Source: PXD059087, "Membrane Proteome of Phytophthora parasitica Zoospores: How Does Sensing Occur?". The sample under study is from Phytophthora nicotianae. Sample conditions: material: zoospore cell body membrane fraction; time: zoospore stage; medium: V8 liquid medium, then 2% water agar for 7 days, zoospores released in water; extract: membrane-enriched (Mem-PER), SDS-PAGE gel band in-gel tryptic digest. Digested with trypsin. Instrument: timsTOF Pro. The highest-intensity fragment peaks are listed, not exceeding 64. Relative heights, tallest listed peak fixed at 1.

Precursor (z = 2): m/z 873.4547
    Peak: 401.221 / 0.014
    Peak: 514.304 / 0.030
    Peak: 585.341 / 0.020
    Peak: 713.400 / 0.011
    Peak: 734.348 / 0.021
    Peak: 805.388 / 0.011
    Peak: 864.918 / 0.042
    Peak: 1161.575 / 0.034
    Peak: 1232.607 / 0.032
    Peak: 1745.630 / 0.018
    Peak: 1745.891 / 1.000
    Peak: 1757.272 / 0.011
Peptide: PGVFIAGADIAELNAC(cam)K
Estimated probability: 0.90
Modified residues: carbamidomethylation on C16 | Formula: C77H124N20O24S | Calculated mass: 1744.8818 Da | Precursor mass error: +7.5 ppm | Share of listed intensity explained: 94% | Backbone bonds with an ion: 6 of 16 | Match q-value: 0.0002 | Stretches of unproven order: P1-F4, G7-A8, D9-I10, E12-K17
Peak labels: 734.35 y6, 805.39 y7, 1161.58 y11, 1232.61 y12, 401.22 b4, 514.30 b5, 585.34 b6, 713.40 b8, 1745.89 precursor